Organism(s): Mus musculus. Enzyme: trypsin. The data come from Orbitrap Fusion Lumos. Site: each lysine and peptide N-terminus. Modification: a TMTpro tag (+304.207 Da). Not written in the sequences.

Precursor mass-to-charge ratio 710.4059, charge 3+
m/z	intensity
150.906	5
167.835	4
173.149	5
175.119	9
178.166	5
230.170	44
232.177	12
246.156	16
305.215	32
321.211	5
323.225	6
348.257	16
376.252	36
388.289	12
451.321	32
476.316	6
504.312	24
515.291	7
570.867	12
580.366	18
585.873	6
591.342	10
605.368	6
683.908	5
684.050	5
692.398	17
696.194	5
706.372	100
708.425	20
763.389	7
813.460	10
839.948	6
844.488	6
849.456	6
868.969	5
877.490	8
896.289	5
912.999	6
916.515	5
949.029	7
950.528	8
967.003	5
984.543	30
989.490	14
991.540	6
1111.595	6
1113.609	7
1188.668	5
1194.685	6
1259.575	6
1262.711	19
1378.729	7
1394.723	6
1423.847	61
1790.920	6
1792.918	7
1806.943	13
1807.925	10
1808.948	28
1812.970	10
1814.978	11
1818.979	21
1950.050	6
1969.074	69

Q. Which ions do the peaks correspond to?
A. 451.321 (y1); 580.366 (y2); 708.425 (y3); 570.867 (y4^2); 683.908 (y6^2); 1423.847 (y7); 813.460 (y9^2); 877.490 (y10^2); 376.252 (b1); 504.312 (b2); 591.342 (b3); 706.372 (b4); 763.389 (b5); 989.490 (b7); 839.948 (b10^2); 868.969 (y10-17^2); 348.257 (a1); 476.316 (a2); 305.215 (whole tag)

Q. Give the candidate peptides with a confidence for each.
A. AQSN(+0.98)GPEKQEK
How sure: 0.99
Other possibilities: nothing close